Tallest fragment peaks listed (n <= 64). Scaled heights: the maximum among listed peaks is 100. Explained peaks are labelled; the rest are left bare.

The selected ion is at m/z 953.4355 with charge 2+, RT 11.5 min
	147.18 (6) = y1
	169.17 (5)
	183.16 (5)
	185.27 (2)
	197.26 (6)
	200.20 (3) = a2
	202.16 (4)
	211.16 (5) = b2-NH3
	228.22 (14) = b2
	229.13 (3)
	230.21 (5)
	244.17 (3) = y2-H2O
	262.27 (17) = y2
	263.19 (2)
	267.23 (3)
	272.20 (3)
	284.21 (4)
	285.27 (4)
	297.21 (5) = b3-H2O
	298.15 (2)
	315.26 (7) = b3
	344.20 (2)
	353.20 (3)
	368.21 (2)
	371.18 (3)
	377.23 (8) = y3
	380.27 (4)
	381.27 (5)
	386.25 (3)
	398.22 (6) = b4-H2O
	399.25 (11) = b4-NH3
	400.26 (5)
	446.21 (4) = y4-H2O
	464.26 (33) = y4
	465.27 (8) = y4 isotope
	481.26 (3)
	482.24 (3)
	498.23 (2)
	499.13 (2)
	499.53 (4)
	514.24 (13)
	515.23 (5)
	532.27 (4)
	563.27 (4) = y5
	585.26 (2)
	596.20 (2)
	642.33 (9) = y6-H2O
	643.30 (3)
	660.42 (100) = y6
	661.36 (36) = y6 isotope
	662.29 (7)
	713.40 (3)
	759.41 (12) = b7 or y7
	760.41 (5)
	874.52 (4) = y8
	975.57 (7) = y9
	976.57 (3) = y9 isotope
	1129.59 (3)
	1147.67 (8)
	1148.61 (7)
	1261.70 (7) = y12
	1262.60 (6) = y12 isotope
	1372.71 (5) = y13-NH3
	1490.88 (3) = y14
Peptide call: LNSTTQNGDTDVPVSDDK
Certainty: 99%
Could also be: -
Monoisotopic mass: 1904.8599 Da; Explained intensity: 68%; Protein: Enolase-phosphatase E1 (LOC411809, A0A7M7L4F2); Position in protein: 656-673; Taxon: Apis mellifera; Precursor neutral mass: 1904.856 Da; Residues the ladder does not order: L1-N2, T5-Q6, N7-D9, D11-V12

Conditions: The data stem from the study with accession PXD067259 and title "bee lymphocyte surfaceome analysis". organism=Apis mellifera. Recorded for this sample: material: hemocytes; extract: cell-surface tryptic shaving peptides. The digest was prepared with trypsin. Spectra were acquired by HCD fragmentation; the instrument was Orbitrap Exploris 240. Expect fragment mass errors of up to 0.5 m/z.